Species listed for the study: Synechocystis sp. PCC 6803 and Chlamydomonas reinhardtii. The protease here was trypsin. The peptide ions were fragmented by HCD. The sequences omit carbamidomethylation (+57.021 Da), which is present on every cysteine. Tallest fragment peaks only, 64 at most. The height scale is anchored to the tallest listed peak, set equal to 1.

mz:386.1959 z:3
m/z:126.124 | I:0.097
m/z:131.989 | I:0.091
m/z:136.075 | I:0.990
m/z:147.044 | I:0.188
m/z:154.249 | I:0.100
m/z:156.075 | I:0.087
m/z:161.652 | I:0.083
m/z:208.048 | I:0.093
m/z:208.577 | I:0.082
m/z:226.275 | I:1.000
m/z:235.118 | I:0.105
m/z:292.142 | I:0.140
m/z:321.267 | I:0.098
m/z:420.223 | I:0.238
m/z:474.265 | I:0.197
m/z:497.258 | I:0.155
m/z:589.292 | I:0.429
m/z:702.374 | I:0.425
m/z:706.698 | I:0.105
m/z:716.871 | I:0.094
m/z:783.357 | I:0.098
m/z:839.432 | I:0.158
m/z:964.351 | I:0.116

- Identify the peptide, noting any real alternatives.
  YGPHIDGLER
P(correct): 0.99
Competing matches: none

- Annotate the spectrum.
  136.075 immonium Y, 589.292 y5, 702.374 y6, 420.223 y7^2+, 474.265 y4, 839.432 y7, 497.258 y9^2+, 292.142 int GPH, 235.118 int PH